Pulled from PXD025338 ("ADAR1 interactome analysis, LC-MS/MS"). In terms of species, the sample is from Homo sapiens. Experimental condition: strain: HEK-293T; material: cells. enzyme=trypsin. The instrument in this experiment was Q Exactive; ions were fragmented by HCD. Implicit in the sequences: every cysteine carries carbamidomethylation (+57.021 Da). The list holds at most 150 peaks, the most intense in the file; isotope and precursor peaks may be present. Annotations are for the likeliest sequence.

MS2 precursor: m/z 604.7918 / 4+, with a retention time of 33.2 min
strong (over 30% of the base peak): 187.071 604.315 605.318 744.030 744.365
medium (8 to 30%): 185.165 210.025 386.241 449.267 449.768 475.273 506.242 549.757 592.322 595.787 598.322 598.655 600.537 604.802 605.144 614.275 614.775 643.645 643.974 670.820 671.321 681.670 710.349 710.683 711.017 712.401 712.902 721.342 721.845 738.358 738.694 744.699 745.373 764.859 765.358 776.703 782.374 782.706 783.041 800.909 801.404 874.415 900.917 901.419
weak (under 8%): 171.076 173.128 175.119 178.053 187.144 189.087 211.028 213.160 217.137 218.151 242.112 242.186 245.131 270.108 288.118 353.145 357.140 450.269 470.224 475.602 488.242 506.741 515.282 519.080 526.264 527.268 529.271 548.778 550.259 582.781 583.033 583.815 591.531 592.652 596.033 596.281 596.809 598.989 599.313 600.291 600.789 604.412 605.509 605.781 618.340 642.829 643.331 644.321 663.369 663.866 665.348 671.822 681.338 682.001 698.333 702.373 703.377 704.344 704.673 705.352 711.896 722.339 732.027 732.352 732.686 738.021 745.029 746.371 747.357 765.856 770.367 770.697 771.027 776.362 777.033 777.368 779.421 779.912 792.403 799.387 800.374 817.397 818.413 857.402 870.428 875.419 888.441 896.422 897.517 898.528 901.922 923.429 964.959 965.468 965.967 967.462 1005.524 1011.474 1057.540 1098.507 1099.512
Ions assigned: 744.365 -> y21+++ 13C, 744.030 -> y21+++, 187.071 -> b2, 744.699 -> y21+++ 13C2, 721.342 -> y13++, 764.859 -> y14++, 670.820 -> y12++, 386.241 -> y4, 598.322 -> b6-H2O, 765.358 -> y14++ 13C, 710.683 -> y20+++ 13C, 710.349 -> y20+++, 721.845 -> y13++ 13C, 900.917 -> y17++, 782.374 -> y22+++, 549.757 -> y10++, 782.706 -> y22+++ 13C, 671.321 -> y12++ 13C, 901.419 -> y17++ 13C, 711.017 -> y20+++ 13C2, 614.275 -> y11++, 874.415 -> y8, 643.974 -> y18+++ 13C, 783.041 -> y22+++ 13C2, 643.645 -> y18+++, 600.537 -> precursor-NH3++++, 681.670 -> y19+++ 13C, 614.775 -> y11++ 13C, 506.242 -> y9++, 901.922 -> y17++ 13C2, 550.259 -> y10++ 13C, 218.151 -> y2, 644.321 -> y6, 800.374 -> y15++, 671.822 -> y12++ 13C2, 189.087 -> internal TS, 681.338 -> y19+++, 765.856 -> y14++ 13C2, 745.029 -> y21+++ 13C3, 288.118 -> b3, 1098.507 -> y10, 242.186 -> internal LK, 875.419 -> y8 13C, 965.468 -> y18++ 13C, 600.291 -> precursor-H2O++++, 964.959 -> y18++, 817.397 -> b8, 515.282 -> y5, 870.428 -> b9-H2O, 506.741 -> y9++ 13C, 888.441 -> b9, 857.402 -> y16++, 270.108 -> b3-H2O, 1011.474 -> y9, 600.789 -> precursor-NH3++++ 13C, 965.967 -> y18++ 13C2, 171.076 -> internal TS-H2O, 357.140 -> b4-H2O, 799.387 -> b8-H2O, 1099.512 -> y10 13C, 682.001 -> y19+++ 13C2, 470.224 -> b5-H2O
Suggested sequence: ADTSLKSNASTLESHETEEPAAK
Confidence in the match: almost certain, 99%
Mods: none; Molecular formula: C99H162N28O42; Monoisotopic mass: 2415.1401 Da; Precursor mass error: -0.8 ppm; Bond coverage: 19 of 22; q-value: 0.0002; Protein match: tRNA (adenine(58)-N(1))-methyltransferase non-catalytic subunit TRM6 (TRMT6, Q9UJA5); Organism: Homo sapiens; Order taken from the database: E16-T17, P20-A21, A22-K23